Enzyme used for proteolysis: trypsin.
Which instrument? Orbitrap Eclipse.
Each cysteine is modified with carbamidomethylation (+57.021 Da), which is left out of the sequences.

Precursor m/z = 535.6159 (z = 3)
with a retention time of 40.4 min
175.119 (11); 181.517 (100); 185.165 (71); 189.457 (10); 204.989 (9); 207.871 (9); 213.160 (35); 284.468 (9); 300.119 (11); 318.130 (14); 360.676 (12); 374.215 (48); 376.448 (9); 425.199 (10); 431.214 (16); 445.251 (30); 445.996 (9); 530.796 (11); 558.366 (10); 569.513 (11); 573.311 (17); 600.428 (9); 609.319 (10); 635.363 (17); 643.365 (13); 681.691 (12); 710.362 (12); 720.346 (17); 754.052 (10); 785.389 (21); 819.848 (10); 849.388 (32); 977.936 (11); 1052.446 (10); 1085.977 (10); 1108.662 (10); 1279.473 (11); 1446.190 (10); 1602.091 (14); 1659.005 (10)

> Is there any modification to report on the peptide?
Yes, the peptide carries oxidation on M9.

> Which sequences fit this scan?
LVSTELIEM[Oxidation]QAAQR
Certainty: almost certain, 99%

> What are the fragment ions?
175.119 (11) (y1); 181.517 (100) (?); 185.165 (71) (a2); 189.457 (10) (?); 204.989 (9) (?); 207.871 (9) (?); 213.160 (35) (b2); 284.468 (9) (?); 300.119 (11) (STE-H2O internal); 318.130 (14) (STE internal); 360.676 (12) (y6 2+); 374.215 (48) (y3); 376.448 (9) (?); 425.199 (10) (y7 2+); 431.214 (16) (STEL internal); 445.251 (30) (y4); 445.996 (9) (?); 530.796 (11) (?); 558.366 (10) (?); 569.513 (11) (?); 573.311 (17) (y5); 600.428 (9) (?); 609.319 (10) (?); 635.363 (17) (?); 643.365 (13) (b6); 681.691 (12) (?); 710.362 (12) (?); 720.346 (17) (y6); 754.052 (10) (?); 785.389 (21) (y7-CH4SO); 819.848 (10) (?); 849.388 (32) (y7); 977.936 (11) (?); 1052.446 (10) (?); 1085.977 (10) (?); 1108.662 (10) (?); 1279.473 (11) (?); 1446.190 (10) (?); 1602.091 (14) (?); 1659.005 (10) (?)

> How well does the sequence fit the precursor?
From the calculated m/z, 535.6153, an error of +1.2 ppm follows.